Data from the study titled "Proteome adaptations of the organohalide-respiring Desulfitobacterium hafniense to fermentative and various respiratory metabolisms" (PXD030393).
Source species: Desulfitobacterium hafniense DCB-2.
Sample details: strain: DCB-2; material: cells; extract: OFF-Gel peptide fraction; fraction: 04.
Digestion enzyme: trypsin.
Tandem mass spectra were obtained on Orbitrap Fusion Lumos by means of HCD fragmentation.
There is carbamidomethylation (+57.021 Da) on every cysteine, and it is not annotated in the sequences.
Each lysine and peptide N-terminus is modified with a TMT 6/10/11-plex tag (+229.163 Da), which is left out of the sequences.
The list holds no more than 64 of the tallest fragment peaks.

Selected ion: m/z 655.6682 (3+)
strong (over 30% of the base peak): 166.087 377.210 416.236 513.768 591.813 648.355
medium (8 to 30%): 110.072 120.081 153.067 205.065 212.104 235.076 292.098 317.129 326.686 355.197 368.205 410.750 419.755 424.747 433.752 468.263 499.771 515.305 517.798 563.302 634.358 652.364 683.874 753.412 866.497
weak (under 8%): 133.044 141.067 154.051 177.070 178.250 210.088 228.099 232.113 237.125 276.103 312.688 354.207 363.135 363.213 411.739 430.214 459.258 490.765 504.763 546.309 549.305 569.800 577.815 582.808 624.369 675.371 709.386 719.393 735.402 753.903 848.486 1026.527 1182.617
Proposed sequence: ADVHTICVGLAASM[Oxidation]GAF [99%]
PTMs: oxidation on M14
Molecular formula: C82[13C]4H138N21[15N]O26S2
Intensity explained: 78%
Source protein: ATP-dependent Clp protease proteolytic subunit 2 (clpP2, Q24S49)
Termini: one end was not made by the enzyme
Order taken from the database: A1-D2, S13-G15
What each peak is: 110.072 is Imm-H, 120.081 is Imm-F, 133.044 is Imm-C(cam), 166.087 is y1, 177.070 is M[Oxidation]G-CO internal, 205.065 is M[Oxidation]G internal, 235.076 is SM[Oxidation] internal, 237.125 is y2, 276.103 is M[Oxidation]GA internal, 292.098 is SM[Oxidation]G internal, 317.129 is CVG internal, 326.686 is b4²⁺, 363.135 is ASM[Oxidation]G internal, 368.205 is b5-H2O²⁺, 377.210 is b5²⁺, 416.236 is b2, 424.747 is b6-H2O²⁺, 430.214 is ICVG internal, 433.752 is b6²⁺, 504.763 is b7-H2O²⁺, 513.768 is b7²⁺, 515.305 is b3, 563.302 is b8²⁺, 582.808 is b9-H2O²⁺, 591.813 is b9²⁺, 624.369 is a4, 634.358 is b4-H2O, 648.355 is b10²⁺, 652.364 is b4, 683.874 is b11²⁺, 719.393 is b12²⁺, 735.402 is b5-H2O, 753.412 is b5, 753.903 is b13-H2O²⁺, 848.486 is b6-H2O, 866.497 is b6, 1026.527 is b7, 1182.617 is b9